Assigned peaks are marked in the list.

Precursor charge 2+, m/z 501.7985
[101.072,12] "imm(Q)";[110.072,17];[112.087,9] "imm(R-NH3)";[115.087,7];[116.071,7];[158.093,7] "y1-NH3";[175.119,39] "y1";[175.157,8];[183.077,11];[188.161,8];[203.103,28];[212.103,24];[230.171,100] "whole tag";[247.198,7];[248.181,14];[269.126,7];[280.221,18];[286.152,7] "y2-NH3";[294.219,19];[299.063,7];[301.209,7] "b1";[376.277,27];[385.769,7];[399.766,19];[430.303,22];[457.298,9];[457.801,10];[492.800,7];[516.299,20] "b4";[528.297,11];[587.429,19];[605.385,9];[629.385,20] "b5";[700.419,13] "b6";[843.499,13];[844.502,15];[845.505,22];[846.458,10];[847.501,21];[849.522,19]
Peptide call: (+229.16)-ASGALAQR, probability 0.99
Modified residues: a TMT 6/10/11-plex tag on the N-terminus | Chemical formula: C39[13C]4H76N13[15N]O13 | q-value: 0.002 | Taxon: Oreochromis niloticus | Precursor neutral mass: 1001.582 Da

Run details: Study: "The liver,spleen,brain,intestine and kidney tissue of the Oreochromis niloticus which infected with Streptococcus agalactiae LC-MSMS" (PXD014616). In terms of species, the sample is from Oreochromis niloticus niloticus. Experimental condition: fraction: 5. Protease: trypsin. Note that the data were acquired on Q Exactive with HCD fragmentation.